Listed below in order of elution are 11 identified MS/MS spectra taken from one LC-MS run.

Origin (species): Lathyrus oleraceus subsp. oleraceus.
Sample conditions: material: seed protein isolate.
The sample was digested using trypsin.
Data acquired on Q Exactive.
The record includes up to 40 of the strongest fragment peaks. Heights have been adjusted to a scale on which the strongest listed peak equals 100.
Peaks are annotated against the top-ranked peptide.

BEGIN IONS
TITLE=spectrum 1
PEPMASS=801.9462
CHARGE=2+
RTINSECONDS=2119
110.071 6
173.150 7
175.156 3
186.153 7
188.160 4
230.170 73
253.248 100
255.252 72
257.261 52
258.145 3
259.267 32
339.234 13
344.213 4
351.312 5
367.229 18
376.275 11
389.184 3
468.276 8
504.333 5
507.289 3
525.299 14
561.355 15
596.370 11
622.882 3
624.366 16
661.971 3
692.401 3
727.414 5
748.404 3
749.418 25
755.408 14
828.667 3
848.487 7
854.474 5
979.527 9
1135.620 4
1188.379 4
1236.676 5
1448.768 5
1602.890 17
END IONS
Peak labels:
110.071 → immonium H
230.170 → tag ion
258.145 → internal TGV
339.234 → a1
367.229 → b1
376.275 → y1
389.184 → internal TGVM
468.276 → b2
504.333 → y2
507.289 → b3-H2O
525.299 → b3
561.355 → y3
596.370 → a4
624.366 → b4
692.401 → y4
727.414 → a5
749.418 → y5
755.408 → b5
848.487 → y6
854.474 → b6
979.527 → y7
1135.620 → y9
1602.890 → parent
Potential peptides:
1. [TMT6plex]-HTGVMVGMGQK[TMT6plex] (secure)
Theoretical neutral mass: 1601.8787 Da; Share of listed intensity explained: 48%; Cleavages seen: 10 of 10; Residues the ladder does not order: none

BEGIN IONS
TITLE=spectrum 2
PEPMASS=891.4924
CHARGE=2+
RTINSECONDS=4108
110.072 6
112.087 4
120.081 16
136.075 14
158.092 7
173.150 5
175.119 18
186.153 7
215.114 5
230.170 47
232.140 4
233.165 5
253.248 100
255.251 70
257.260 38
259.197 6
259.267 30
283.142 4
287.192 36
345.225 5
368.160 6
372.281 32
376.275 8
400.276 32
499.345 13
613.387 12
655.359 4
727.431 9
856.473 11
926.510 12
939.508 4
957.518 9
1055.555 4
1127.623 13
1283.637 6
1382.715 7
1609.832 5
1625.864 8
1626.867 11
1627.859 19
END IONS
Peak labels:
112.087 → immonium R-NH3
120.081 → immonium F
136.075 → immonium Y
158.092 → y1-NH3
175.119 → y1
215.114 → y2-NH3
230.170 → tag ion
232.140 → y2
259.197 → a1
287.192 → b1
345.225 → y3
368.160 → internal GYF
372.281 → a2
400.276 → b2
499.345 → b3
613.387 → b4
655.359 → y5
727.431 → b5
856.473 → b6
926.510 → y8
939.508 → b7-H2O
957.518 → b7
1055.555 → y9
1127.623 → b9
1283.637 → y11
1382.715 → y12
Potential peptides:
1. [TMT6plex]-GIVNNETLGYFIGR (secure)
Theoretical neutral mass: 1780.9675 Da; Share of listed intensity explained: 52%; Cleavages seen: 11 of 13; Protein's organism: Pisum sativum; Residues the ladder does not order: L8-G9, Y10-F11

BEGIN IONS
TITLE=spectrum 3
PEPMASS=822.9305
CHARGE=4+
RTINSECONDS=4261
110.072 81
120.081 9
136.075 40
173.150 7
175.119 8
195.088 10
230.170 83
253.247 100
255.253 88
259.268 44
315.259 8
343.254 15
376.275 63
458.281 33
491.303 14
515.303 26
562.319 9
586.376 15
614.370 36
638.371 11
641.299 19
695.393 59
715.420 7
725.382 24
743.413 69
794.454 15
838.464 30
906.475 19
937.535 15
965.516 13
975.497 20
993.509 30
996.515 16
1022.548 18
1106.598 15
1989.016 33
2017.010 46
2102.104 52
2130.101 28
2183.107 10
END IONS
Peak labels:
110.072 → immonium H
120.081 → immonium F
136.075 → immonium Y
195.088 → internal HG
230.170 → tag ion
315.259 → a1
343.254 → b1
376.275 → y1
458.281 → b2
491.303 → y2
515.303 → b3
586.376 → a4
614.370 → b4
638.371 → y3
695.393 → y4
715.420 → a5
743.413 → b5
794.454 → y5
906.475 → b6
965.516 → a7
975.497 → b7-H2O
993.509 → b7
1022.548 → y8
1106.598 → b8
1989.016 → a16
2017.010 → b16
2102.104 → a17
2130.101 → b17
2183.107 → y18
Potential peptides:
1. [+229.1629]-LDGVEYSLPLNRPPC[+45.9877]SLHGGNVGFDK[+229.1629] (probable)
Protein's organism: Pisum sativum

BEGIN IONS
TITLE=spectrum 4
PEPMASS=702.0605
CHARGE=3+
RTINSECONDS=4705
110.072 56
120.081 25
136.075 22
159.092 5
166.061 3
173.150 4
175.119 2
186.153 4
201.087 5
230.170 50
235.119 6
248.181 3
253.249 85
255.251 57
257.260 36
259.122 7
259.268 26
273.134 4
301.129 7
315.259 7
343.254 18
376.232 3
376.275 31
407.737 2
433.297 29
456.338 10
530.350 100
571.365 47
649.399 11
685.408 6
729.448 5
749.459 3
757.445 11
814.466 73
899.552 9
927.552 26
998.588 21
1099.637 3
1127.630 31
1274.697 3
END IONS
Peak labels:
110.072 → immonium H
120.081 → immonium F
136.075 → immonium Y
159.092 → immonium W
201.087 → internal AE
230.170 → tag ion
235.119 → internal HP
273.134 → internal YH-CO
301.129 → internal YH
315.259 → a1
343.254 → b1
376.275 → y1
433.297 → y2
456.338 → b2
530.350 → y3
571.365 → b3
649.399 → y4-H2O
729.448 → a4
757.445 → b4
814.466 → b5
899.552 → a6
927.552 → b6
998.588 → b7
1099.637 → a8
1127.630 → b8
1274.697 → b9
Potential peptides:
1. [TMT6plex]-LIDWGLAEFYHPGK[TMT6plex] (secure)
Theoretical neutral mass: 2103.1559 Da; Share of listed intensity explained: 72%; Cleavages seen: 12 of 13; Residues the ladder does not order: Y10-H11

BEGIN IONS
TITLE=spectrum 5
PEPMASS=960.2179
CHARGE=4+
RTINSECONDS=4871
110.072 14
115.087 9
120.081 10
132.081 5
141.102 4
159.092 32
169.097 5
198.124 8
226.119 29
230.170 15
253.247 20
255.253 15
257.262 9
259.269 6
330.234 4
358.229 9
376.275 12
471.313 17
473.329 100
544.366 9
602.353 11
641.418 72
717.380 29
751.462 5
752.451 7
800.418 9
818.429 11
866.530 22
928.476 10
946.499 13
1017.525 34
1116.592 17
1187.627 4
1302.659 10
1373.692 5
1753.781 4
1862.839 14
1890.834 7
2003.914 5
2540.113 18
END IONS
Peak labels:
110.072 → immonium H
120.081 → immonium F
141.102 → internal PA-CO
159.092 → immonium W
169.097 → internal PA
198.124 → internal PQ-CO
226.119 → internal PQ
230.170 → tag ion
330.234 → a2
358.229 → b2
376.275 → y1
471.313 → b3
473.329 → y2
544.366 → y3
602.353 → b4
641.418 → y4
717.380 → b5
752.451 → y5-NH3
800.418 → b6-H2O
818.429 → b6
866.530 → y6
928.476 → b7-H2O
1017.525 → b8
1116.592 → b9
1187.627 → b10
1302.659 → b11
1373.692 → b12
1753.781 → b16
1862.839 → a17
1890.834 → b17
2003.914 → b18
2540.113 → b24
Potential peptides:
1. [+229.1629]-GAIMDTQAVADAC[+45.9877]SSGHIGGYSGDVWFPQPAPK[+229.1629] (probable)
Protein's organism: Pisum sativum

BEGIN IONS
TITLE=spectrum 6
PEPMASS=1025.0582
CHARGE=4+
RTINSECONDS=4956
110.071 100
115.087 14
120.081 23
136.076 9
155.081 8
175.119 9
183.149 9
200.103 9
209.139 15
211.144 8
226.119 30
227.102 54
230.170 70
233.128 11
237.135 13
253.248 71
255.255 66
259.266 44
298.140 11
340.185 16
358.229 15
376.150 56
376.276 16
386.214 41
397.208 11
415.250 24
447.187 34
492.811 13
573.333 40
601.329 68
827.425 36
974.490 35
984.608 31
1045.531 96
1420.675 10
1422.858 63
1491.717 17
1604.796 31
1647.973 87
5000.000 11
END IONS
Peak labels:
110.071 → immonium H
120.081 → immonium F
136.076 → immonium Y
155.081 → internal PG
175.119 → y1
183.149 → internal IP-CO
200.103 → internal GAA
209.139 → internal HV-CO
211.144 → internal IP
226.119 → internal PQ
227.102 → internal PE
230.170 → tag ion
237.135 → internal HV
298.140 → internal APE
340.185 → internal PEI
358.229 → b1
376.150 → internal PYD
386.214 → y4
415.250 → b2
447.187 → internal APYD
492.811 → y7^2+
573.333 → a3
601.329 → b3
827.425 → b5
974.490 → b6
984.608 → y7
1045.531 → b7
1420.675 → b10
1422.858 → y11
1491.717 → b11
1604.796 → b12
1647.973 → y13
Potential peptides:
1. [TMT6plex]-QGWPEFAPYDAIHVGAAAPEIPQPLIDQLK[TMT6plex]PGGR (probable)
Theoretical neutral mass: 4096.1940 Da; Share of listed intensity explained: 82%; Cleavages seen: 14 of 33; Protein's organism: Pisum sativum; Residues the ladder does not order: P4-E5, P8-D10, H13-I21, P22-Q23, P24-D27, Q28-K30, P31-G33

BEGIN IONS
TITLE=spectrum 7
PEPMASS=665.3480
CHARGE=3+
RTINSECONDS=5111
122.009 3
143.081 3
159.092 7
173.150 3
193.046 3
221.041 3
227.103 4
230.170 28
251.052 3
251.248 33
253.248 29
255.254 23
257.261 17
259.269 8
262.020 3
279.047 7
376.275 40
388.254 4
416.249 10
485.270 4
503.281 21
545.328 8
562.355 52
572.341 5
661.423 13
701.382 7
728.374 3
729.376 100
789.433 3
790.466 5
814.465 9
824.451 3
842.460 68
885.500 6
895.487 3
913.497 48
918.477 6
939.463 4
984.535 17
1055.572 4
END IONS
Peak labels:
143.081 → internal AA
159.092 → immonium W
193.046 → internal AC[+45.9877]-CO
221.041 → internal AC[+45.9877]
227.103 → internal PE
230.170 → tag ion
251.052 → internal C[+45.9877]E-CO
279.047 → internal C[+45.9877]E
376.275 → y1
388.254 → a1
416.249 → b1
485.270 → b2-H2O
503.281 → b2
545.328 → y2-NH3
562.355 → y2
572.341 → a3
661.423 → y3
701.382 → a4
729.376 → b4
790.466 → y4
814.465 → a5
824.451 → b5-H2O
842.460 → b5
885.500 → a6
895.487 → b6-H2O
913.497 → b6
939.463 → y5
984.535 → b7
1055.572 → b8
Potential peptides:
1. [+229.1629]-WSPELAAAC[+45.9877]EVWK[+229.1629] (probable)

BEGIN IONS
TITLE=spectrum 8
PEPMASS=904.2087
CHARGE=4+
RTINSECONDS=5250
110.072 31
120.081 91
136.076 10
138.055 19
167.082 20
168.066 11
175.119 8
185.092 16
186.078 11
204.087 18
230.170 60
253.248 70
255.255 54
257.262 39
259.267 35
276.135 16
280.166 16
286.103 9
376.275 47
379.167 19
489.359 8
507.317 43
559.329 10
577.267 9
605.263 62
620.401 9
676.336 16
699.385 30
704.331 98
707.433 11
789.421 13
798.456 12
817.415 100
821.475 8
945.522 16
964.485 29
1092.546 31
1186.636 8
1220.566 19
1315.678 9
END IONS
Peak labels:
110.072 → immonium H
120.081 → immonium F
136.076 → immonium Y
167.082 → internal PS-H2O
185.092 → internal PS
230.170 → tag ion
276.135 → internal FQ
376.275 → y1
379.167 → b1
507.317 → y2
577.267 → a3
605.263 → b3
620.401 → y3
676.336 → a4
704.331 → b4
707.433 → y4
789.421 → a5
817.415 → b5
821.475 → y5
964.485 → b6
1092.546 → b7
1186.636 → y8
1315.678 → y9
Potential peptides:
1. [+229.1629]-C[+45.9877]PEVLFQPSLIGMEATGIHETTYNSIMK[+229.1629] (probable)
Protein's organism: Pisum sativum

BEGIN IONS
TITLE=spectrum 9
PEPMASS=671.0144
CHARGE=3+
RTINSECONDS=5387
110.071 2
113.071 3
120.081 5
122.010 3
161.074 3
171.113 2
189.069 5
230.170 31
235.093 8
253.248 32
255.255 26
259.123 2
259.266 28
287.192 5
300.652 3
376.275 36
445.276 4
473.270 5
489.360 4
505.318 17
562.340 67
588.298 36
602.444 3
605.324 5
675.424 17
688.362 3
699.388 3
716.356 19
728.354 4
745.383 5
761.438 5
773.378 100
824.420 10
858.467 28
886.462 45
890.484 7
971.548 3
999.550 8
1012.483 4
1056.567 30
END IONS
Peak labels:
161.074 → internal GM-CO
171.113 → internal GL
189.069 → internal GM
230.170 → tag ion
287.192 → b1
376.275 → y1
445.276 → a2
473.270 → b2
505.318 → y2
562.340 → y3
588.298 → b3
675.424 → y4
688.362 → a4
716.356 → b4
745.383 → a5
773.378 → b5
824.420 → y5
858.467 → a6
886.462 → b6
971.548 → a7
999.550 → b7
1012.483 → y7
1056.567 → b8
Potential peptides:
1. [+229.1629]-GWDQGLLGMC[+45.9877]LGEK[+229.1629] (probable)
Protein's organism: Pisum sativum

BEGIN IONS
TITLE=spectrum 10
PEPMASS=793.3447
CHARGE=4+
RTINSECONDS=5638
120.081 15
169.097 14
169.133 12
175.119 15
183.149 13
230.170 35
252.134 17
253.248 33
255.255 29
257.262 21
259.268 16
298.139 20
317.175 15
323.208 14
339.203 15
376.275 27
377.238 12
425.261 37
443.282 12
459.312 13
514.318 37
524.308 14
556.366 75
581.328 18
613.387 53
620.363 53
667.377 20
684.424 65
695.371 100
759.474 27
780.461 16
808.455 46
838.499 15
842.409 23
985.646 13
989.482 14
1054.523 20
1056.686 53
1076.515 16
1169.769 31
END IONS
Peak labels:
120.081 → immonium F
175.119 → y1
230.170 → tag ion
377.238 → b1
425.261 → y3
524.308 → b2
581.328 → b3
667.377 → a4
695.371 → b4
780.461 → a5
808.455 → b5
842.409 → y8
989.482 → y9
1054.523 → b7
1076.515 → y10
Potential peptides:
1. [+229.1629]-FFGNLMDAGLC[+45.9877]SVC[+45.9877]GEESFGTGSDHIR (probable)

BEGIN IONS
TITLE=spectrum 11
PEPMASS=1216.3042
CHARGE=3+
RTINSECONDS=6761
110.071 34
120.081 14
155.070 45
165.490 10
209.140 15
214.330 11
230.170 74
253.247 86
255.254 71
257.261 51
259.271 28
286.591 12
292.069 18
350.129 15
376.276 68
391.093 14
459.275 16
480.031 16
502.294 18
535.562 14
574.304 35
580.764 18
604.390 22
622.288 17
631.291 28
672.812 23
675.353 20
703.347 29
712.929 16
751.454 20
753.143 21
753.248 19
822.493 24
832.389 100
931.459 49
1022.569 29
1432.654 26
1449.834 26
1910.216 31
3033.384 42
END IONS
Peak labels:
110.071 → immonium H
120.081 → immonium F
230.170 → tag ion
376.276 → y1
459.275 → b2
574.304 → b3
604.390 → y3
675.353 → a4
703.347 → b4
751.454 → y4
822.493 → y5
832.389 → b5
931.459 → b6
1022.569 → y7
Potential peptides:
1. [TMT6plex]-TQDEEVGDGTTSVIILAGEMLHVAEAFIDK[TMT6plex] (probable)
Theoretical neutral mass: 3645.8853 Da; Share of listed intensity explained: 44%; Cleavages seen: 10 of 29; Protein's organism: Pisum sativum; Residues the ladder does not order: T1-Q2, G7-V23, A24-E25, I28-D29